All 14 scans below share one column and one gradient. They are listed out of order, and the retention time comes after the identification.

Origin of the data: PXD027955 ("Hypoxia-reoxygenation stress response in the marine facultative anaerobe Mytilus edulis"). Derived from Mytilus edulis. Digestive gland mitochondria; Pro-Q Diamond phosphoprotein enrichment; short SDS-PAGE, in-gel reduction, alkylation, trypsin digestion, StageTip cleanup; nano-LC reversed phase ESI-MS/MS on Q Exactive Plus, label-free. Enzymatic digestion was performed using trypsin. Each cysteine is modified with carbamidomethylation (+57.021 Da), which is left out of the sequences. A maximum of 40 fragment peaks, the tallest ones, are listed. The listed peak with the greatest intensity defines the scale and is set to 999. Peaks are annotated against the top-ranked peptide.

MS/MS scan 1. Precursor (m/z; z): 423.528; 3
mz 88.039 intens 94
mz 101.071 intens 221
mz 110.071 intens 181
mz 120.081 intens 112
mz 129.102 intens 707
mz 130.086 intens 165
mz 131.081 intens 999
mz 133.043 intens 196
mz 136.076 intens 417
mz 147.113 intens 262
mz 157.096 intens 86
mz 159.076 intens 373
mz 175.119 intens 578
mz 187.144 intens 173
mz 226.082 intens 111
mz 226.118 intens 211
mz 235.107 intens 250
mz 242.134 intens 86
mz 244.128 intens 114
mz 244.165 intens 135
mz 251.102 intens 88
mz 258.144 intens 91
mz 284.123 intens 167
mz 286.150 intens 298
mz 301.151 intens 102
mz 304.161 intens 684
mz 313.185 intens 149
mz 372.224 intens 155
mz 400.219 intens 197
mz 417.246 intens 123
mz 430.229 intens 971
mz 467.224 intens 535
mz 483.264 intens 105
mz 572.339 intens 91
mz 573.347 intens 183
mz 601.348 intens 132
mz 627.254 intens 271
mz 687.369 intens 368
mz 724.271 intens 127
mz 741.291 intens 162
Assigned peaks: 304.161 y2; 175.119 y1; 467.224 y3; 136.076 immonium Y; 286.150 y2-18; 627.254 y4; 101.071 immonium Q; 226.118 b2-18; 400.219 b4; 133.043 immonium C(cam); 284.123 b3-17; 741.291 y5; 372.224 a4; 724.271 y5-17; 244.128 b2; 301.151 b3; 88.039 a1
Best hit: DKGVQNCYER
Estimated confidence: almost certain
tR = 19.0 min

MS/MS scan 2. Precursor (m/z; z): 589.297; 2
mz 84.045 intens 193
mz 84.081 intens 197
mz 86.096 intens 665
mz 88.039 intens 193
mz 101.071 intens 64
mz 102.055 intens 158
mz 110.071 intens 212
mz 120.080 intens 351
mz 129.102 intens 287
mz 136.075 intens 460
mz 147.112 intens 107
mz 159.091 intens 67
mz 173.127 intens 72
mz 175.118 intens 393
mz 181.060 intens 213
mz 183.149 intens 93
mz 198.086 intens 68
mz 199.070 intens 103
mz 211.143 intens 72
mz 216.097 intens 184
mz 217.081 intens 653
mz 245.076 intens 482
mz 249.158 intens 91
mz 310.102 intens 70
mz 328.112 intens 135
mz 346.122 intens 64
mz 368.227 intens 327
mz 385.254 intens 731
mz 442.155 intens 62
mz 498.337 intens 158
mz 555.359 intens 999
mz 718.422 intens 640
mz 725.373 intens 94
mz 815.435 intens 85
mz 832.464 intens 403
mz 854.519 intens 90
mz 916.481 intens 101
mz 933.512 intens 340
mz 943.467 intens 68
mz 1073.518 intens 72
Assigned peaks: 555.359 y5; 385.254 y3; 86.096 immonium L/I; 217.081 a2; 718.422 y6; 245.076 b2; 136.075 immonium Y; 832.464 y7; 175.118 y1; 933.512 y8; 368.227 y3-17; 84.045 immonium E-18; 88.039 a1; 216.097 int. TN; 102.055 immonium E; 498.337 y4; 328.112 b3-18; 916.481 y8-17; 183.149 int. LP-28; 815.435 y7-17; 211.143 int. LP; 198.086 int. TN-18; 346.122 b3; 442.155 b4-18
Best hit: DETNYGLPLR
Estimated confidence: almost certain
tR = 84.2 min

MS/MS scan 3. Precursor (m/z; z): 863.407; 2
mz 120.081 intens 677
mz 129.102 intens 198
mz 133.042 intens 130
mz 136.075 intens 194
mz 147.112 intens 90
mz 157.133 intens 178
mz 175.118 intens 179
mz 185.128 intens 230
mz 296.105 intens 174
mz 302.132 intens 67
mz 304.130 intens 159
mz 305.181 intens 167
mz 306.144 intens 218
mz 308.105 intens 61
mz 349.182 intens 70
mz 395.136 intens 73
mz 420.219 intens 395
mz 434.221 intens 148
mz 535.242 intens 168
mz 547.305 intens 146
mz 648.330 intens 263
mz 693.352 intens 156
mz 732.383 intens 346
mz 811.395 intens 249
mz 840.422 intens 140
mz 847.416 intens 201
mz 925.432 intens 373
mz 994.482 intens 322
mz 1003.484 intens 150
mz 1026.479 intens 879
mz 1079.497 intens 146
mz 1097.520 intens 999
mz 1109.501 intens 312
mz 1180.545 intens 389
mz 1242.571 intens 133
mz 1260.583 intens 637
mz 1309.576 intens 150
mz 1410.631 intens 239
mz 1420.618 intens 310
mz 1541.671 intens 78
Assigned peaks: 120.081 immonium F; 1180.545 y11; 732.383 y7; 994.482 y9; 1109.501 y10; 1410.631 y13; 185.128 b2; 847.416 y8; 129.102 y1-18; 157.133 a2; 305.181 y3; 304.130 int. AMT; 1309.576 y12; 434.221 y4; 547.305 y5; 147.112 y1; 1541.671 y14; 302.132 int. TEA
Best hit: IAMTEADFDGQLESAK
Estimated confidence: almost certain
Probably co-isolated: TGFCYATNYLDASSR (2+), giving 175.118 y1; 306.144 b3; 349.182 y3; 420.219 y4; 535.242 y5; 648.330 y6; 811.395 y7; 925.432 y8; 1026.479 y9; 1097.520 y10; 1260.583 y11
tR = 90.3 min

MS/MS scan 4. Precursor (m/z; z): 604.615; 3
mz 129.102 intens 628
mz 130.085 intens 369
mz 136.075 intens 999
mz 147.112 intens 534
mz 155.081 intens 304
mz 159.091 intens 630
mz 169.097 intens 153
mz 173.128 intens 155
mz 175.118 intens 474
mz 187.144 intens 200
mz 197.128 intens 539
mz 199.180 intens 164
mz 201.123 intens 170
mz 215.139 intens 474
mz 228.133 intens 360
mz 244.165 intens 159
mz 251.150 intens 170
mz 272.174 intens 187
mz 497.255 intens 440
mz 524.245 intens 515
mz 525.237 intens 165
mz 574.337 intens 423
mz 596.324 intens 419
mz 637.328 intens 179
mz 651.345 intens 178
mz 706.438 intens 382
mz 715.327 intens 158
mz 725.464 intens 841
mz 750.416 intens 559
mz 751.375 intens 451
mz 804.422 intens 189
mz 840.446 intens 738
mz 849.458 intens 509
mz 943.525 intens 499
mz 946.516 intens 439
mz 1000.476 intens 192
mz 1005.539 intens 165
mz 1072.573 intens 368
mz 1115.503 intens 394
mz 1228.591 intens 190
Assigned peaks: 840.446 y7; 159.091 immonium W; 175.118 y1; 497.255 y4; 596.324 y5; 1115.503 y9; 1000.476 y8; 1228.591 y10
Best hit: NDPAWLDCPFVNAHR
Estimated confidence: almost certain
tR = 96.0 min

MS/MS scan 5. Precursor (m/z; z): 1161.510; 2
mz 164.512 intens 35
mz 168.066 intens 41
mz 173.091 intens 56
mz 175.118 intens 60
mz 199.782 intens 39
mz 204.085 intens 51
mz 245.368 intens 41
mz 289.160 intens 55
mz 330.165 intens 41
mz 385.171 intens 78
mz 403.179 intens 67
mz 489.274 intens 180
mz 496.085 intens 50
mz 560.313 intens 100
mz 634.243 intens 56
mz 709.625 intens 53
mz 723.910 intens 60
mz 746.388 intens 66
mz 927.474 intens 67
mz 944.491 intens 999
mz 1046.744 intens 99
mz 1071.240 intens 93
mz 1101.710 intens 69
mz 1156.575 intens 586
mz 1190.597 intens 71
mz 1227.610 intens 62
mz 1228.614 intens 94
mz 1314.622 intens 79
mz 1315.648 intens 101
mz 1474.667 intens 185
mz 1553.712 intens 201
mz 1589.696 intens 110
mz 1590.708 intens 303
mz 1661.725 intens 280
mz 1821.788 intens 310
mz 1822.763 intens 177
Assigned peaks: 944.491 y8; 1156.575 y10; 1474.667 y13; 489.274 y4; 1589.696 y14; 560.313 y5; 1228.614 y11 isotope; 1314.622 y12; 385.171 b4-18; 403.179 b4; 927.474 y8-17; 746.388 y6; 1227.610 y11; 175.118 y1; 173.091 b2; 289.160 y2; 330.165 int. TEV
Best hit: TATEVCADCSAPDPTWASINR
Estimated confidence: almost certain
tR = 85.4 min

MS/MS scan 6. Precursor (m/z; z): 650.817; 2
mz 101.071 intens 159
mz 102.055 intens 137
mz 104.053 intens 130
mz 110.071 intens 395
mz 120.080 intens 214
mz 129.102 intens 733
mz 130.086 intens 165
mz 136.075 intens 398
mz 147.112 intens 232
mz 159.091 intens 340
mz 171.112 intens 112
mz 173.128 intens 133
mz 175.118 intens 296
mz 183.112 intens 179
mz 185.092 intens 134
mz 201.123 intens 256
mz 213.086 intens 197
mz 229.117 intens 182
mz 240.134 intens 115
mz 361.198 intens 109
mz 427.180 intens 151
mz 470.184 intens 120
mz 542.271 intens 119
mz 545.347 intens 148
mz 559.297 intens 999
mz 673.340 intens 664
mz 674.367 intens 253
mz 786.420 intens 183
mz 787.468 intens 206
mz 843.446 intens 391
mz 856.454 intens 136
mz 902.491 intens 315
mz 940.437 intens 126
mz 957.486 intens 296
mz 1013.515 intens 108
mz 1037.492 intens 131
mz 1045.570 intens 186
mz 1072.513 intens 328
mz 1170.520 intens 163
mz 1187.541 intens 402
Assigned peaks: 559.297 y4; 673.340 y5; 1187.541 y10; 843.446 y7; 159.091 immonium W; 1072.513 y9; 957.486 y8; 175.118 y1; 201.123 a2; 786.420 y6; 229.117 b2; 1170.520 y10-17; 940.437 b9; 542.271 y4-17; 171.112 int. GL; 361.198 y2
Best hit: IDDNGLNPTWR
Estimated confidence: almost certain
tR = 76.3 min

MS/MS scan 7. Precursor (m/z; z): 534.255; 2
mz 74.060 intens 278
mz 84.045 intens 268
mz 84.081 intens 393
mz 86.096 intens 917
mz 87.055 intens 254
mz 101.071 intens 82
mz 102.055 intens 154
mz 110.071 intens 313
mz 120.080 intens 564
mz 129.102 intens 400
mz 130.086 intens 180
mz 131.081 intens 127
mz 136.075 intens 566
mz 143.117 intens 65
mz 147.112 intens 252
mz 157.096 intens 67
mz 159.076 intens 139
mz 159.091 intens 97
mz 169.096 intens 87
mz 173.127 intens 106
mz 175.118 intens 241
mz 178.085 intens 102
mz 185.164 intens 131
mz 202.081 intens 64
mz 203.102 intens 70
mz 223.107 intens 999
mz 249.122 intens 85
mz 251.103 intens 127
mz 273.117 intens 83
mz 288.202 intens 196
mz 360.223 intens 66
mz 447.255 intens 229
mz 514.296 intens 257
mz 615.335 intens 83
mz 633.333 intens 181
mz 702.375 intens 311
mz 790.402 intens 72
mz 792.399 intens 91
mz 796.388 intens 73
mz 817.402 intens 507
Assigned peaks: 223.107 a2; 86.096 immonium L/I; 136.075 immonium Y; 817.402 y7; 702.375 y6; 74.060 immonium T; 84.045 immonium E-18; 514.296 y4; 175.118 y1; 288.202 y2; 102.055 immonium E; 251.103 b2
Best hit: SYDSTPELR
Estimated confidence: almost certain
tR = 47.0 min

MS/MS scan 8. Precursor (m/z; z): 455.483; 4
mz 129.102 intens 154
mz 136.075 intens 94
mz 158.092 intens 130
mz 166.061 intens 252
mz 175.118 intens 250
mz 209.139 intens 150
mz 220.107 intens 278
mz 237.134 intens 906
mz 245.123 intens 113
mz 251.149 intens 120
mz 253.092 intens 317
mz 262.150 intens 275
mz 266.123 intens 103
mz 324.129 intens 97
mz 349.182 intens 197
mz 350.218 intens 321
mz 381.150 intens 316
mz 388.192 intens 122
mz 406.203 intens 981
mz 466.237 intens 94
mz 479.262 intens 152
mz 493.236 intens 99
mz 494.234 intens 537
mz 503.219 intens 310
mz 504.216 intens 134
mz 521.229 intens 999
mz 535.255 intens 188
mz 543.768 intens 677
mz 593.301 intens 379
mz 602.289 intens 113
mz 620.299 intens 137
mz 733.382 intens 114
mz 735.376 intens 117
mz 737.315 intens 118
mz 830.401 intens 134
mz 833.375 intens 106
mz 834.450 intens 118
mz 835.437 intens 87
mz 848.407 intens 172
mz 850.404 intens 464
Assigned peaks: 521.229 y5; 406.203 y4; 237.134 b2; 543.768 b10^2+; 494.234 int. HLEN; 593.301 b5; 350.218 b3; 253.092 int. HD; 381.150 int. GAHD; 503.219 y5-18; 262.150 y2; 175.118 y1; 349.182 y3; 535.255 b10-17^2+; 848.407 y8; 479.262 b4; 209.139 a2; 620.299 y6; 830.401 y8-18; 158.092 y1-17; 388.192 y4-18; 251.149 int. HL; 834.450 b8; 733.382 y7; 245.123 y2-17; 602.289 y6-18; 266.123 int. GAH; 493.236 y9^2+; 324.129 int. AHD
Best hit: VHLENLGAHDIVDGSSR
Estimated confidence: almost certain
tR = 64.6 min

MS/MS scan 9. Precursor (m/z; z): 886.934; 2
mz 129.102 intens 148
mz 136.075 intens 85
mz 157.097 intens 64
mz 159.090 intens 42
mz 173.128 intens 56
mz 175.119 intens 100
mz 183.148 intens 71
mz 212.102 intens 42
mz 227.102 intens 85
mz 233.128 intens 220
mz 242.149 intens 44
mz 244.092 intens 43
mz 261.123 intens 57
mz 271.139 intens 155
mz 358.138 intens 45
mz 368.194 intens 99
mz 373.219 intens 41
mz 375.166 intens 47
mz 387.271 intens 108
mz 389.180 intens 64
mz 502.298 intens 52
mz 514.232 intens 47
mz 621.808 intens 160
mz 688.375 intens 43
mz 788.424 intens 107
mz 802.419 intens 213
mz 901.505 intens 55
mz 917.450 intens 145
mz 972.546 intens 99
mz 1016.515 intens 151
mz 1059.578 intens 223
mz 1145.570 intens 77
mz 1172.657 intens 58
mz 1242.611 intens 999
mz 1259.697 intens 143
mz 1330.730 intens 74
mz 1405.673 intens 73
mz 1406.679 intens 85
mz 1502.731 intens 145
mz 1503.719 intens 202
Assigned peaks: 1242.611 y10; 233.128 int. PY-28; 802.419 y6; 621.808 y10^2+; 271.139 b3; 1016.515 y8; 129.102 a2; 917.450 y7; 1502.731 y12; 387.271 y3; 175.119 y1; 368.194 b4; 1406.679 y11 isotope; 227.102 int. PE; 136.075 immonium Y; 1145.570 y9; 1405.673 y11; 157.097 b2; 261.123 int. PY; 502.298 y4; 514.232 b5-17; 375.166 int. NPY; 688.375 y5; 159.090 immonium W; 212.102 int. NP
Best hit: GVNPYPEVDNWDVLR
Estimated confidence: almost certain
Probably co-isolated: SLDQASLSAISQSLTPR (2+), giving 373.219 y3; 788.424 y7; 901.505 y8; 972.546 y9; 1059.578 y10; 1172.657 y11; 1259.697 y12; 1330.730 y13
tR = 112.8 min

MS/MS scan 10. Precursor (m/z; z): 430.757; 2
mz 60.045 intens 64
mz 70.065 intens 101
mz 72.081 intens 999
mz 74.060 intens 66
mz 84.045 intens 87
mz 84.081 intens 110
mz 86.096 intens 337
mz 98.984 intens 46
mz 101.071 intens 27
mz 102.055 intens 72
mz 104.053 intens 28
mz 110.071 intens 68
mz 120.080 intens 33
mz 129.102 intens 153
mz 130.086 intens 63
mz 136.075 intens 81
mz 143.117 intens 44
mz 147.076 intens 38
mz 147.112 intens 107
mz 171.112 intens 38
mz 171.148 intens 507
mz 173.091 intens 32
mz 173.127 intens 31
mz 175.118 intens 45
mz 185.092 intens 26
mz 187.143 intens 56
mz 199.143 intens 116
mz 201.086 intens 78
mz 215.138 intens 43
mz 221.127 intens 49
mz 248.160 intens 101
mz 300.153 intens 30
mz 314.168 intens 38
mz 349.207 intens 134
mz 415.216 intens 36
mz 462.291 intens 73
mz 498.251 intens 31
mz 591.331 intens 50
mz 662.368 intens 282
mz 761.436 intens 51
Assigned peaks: 72.081 immonium V; 171.148 a2; 86.096 immonium L/I; 662.368 y6; 129.102 y1-18; 349.207 y3; 199.143 b2; 84.081 immonium K-17; 147.112 y1; 248.160 y2; 84.045 immonium E-18; 201.086 int. AE; 462.291 y4; 102.055 immonium E; 74.060 immonium T; 130.086 y1-17; 187.143 int. IT-28; 761.436 y7; 591.331 y5; 143.117 int. VA-28; 215.138 int. IT; 171.112 int. VA; 314.168 int. AEI; 415.216 int. AEIT; 173.091 int. AE-28; 300.153 int. VAE
Best hit: VVAEITTK
Estimated confidence: almost certain
tR = 29.1 min

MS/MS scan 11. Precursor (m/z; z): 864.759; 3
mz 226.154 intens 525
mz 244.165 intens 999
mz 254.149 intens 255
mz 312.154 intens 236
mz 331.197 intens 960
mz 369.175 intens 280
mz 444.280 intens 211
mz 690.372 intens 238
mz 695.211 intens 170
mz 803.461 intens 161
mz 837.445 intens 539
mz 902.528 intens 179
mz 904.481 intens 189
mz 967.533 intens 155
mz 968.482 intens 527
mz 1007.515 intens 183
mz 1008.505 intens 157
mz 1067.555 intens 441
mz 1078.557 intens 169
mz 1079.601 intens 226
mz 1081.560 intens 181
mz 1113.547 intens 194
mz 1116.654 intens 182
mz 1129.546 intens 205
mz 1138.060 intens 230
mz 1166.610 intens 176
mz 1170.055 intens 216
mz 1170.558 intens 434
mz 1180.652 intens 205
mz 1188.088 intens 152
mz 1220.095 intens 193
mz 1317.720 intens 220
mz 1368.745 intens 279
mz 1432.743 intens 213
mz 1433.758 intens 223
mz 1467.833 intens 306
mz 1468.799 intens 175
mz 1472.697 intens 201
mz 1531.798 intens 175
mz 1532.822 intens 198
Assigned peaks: 244.165 y2; 331.197 y3; 226.154 a3; 1170.558 y20^2+ isotope; 369.175 b4; 1368.745 y12-64; 254.149 b3; 312.154 int. PVD; 1138.060 y20-64^2+; 1079.601 y9; 1433.758 y12 isotope; 1317.720 y11; 1170.055 y20^2+; 1432.743 y12; 444.280 y4; 1180.652 y10; 904.481 y15^2+; 1116.654 y10-64; 902.528 y8-64; 1531.798 y13; 803.461 y7-64
Best hit: GPVDEDGDYIVDHTIVM(+15.99)YLISPK
Estimated confidence: almost certain
tR = 146.2 min

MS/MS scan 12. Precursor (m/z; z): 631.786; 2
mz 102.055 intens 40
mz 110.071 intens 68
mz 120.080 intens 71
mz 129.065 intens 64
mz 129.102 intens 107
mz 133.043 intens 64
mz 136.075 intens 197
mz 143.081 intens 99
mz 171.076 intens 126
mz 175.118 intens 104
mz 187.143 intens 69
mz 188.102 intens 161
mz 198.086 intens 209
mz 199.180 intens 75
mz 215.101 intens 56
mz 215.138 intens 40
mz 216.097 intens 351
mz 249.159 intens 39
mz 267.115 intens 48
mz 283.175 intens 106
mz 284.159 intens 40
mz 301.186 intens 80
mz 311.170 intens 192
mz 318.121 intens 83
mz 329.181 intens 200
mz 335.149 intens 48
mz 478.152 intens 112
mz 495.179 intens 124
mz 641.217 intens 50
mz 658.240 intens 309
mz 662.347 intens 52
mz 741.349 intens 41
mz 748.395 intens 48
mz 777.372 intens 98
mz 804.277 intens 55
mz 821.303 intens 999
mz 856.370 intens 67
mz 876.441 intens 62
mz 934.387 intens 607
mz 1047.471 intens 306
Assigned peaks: 821.303 y5; 934.387 y6; 216.097 b2; 658.240 y4; 1047.471 y7; 198.086 b2-18; 329.181 b3; 136.075 immonium Y; 311.170 b3-18; 188.102 a2; 495.179 y3; 478.152 y3-17; 175.118 y1; 318.121 y2-17; 301.186 a3; 187.143 int. TL-28; 133.043 immonium C(cam); 804.277 y5-17; 641.217 y4-17; 335.149 y2; 215.138 int. TL
Best hit: NTLIYYCCR
Estimated confidence: almost certain
tR = 63.7 min

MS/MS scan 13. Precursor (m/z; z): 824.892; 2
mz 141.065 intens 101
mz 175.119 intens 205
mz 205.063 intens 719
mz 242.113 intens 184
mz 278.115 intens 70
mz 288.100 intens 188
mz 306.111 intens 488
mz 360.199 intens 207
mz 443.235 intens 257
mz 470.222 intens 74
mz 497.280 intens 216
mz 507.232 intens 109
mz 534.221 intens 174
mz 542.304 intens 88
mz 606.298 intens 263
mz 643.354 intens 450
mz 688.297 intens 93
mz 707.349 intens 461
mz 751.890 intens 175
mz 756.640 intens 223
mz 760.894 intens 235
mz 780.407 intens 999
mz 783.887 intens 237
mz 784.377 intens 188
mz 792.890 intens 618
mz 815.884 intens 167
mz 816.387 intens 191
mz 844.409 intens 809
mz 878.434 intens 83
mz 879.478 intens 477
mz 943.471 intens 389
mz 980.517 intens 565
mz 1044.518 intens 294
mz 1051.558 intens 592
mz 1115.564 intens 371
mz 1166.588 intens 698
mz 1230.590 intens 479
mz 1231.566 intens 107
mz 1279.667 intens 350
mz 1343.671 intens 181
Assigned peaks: 780.407 y7-64; 844.409 y7; 205.063 b2; 1166.588 y11-64; 792.890 prec-64^2+; 1051.558 y10-64; 306.111 b3; 1230.590 y11; 879.478 y8-64; 707.349 y6; 643.354 y6-64; 943.471 y8; 1115.564 y10; 1279.667 y12-64; 1044.518 y9; 606.298 y5; 443.235 y4-64; 360.199 y3; 175.119 y1; 816.387 prec-17^2+; 288.100 b3-18; 242.113 b3-64; 1343.671 y12; 534.221 b5; 815.884 prec-18^2+; 507.232 y4; 141.065 b2-64; 688.297 b7-18; 542.304 y5-64; 878.434 b9-64; 470.222 b5-64; 278.115 a3
Best hit: M(+15.99)GTLDATVHTVM(+15.99)ANR
Estimated confidence: almost certain
tR = 53.3 min

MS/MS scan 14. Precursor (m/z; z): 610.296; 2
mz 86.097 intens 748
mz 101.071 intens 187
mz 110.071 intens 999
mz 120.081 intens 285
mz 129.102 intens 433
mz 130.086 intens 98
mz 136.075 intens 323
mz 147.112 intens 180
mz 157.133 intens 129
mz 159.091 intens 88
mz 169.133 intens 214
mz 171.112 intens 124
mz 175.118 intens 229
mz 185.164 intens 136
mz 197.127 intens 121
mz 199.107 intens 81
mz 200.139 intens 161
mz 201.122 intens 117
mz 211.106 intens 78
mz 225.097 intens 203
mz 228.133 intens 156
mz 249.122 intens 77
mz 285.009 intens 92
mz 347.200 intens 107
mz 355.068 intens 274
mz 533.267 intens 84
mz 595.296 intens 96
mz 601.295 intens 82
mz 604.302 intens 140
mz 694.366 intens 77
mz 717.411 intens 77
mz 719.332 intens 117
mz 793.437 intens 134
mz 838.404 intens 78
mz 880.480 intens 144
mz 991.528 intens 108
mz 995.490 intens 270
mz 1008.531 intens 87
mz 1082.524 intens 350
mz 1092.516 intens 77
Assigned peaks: 110.071 immonium H; 1082.524 y9; 120.081 immonium F; 995.490 y8; 175.118 y1; 225.097 b2; 793.437 y6; 595.296 y4; 159.091 immonium W; 601.295 prec-18^2+; 694.366 y5
Best hit: HSSDVVWSFR
Estimated confidence: almost certain
tR = 69.8 min